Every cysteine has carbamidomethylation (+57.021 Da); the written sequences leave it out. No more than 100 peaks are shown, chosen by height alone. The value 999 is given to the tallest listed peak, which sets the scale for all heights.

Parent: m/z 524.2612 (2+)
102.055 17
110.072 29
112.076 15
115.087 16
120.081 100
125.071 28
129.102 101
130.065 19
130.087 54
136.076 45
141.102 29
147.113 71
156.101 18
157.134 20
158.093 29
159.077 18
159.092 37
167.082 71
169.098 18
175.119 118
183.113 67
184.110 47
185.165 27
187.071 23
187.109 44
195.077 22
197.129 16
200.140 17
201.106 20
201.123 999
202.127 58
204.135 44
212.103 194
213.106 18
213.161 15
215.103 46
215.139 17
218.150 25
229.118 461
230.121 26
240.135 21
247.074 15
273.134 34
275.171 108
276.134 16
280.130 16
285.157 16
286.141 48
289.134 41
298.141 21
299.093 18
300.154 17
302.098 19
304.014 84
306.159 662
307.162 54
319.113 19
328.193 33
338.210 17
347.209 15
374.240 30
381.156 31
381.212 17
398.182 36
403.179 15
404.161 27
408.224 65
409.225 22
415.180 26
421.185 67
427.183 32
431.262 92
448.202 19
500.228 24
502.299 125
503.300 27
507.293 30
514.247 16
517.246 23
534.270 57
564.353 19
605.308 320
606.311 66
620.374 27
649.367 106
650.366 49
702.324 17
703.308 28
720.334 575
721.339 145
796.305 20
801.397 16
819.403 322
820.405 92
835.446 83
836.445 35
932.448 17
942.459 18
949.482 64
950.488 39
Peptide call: DLVDALDMR, 99%
Chemical formula: C43H74N12O16S
Theoretical neutral mass: 1046.5066 Da
Share of listed intensity explained: 63%
Backbone bonds with an ion: 7 of 8
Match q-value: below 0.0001
Source protein: RNA polymerase factor sigma-54 (rpoN, A0AAI8MKL6)
Measured neutral mass: 1046.508 Da
Order not shown by the fragments: D1-L2
Marked peaks: 158.093 is y1-NH3, 159.077 is DA-CO internal, 175.119 is y1, 185.165 is LV-CO internal, 187.071 is DA internal, 187.109 is VD-CO internal, 201.123 is a2, 202.127 is a2 13C, 213.161 is LV internal, 215.103 is VD internal, 229.118 is b2, 230.121 is b2 13C, 247.074 is DM internal, 286.141 is VDA internal, 289.134 is y2-NH3, 300.154 is DAL internal, 306.159 is y2, 307.162 is y2 13C, 403.179 is y3-H2O, 404.161 is y3-NH3, 415.180 is DALD internal, 421.185 is y3, 514.247 is b5, 517.246 is y4-NH3, 534.270 is y4, 605.308 is y5, 606.311 is y5 13C, 702.324 is y6-H2O, 703.308 is y6-NH3, 720.334 is y6, 721.339 is y6 13C, 801.397 is y7-H2O, 819.403 is y7, 820.405 is y7 13C

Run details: The biological source of the sample is Helicobacter cinaedi CCUG 18818 = ATCC BAA-847. The peptides result from digestion with trypsin. Measurements were performed with Q Exactive HF as the instrument.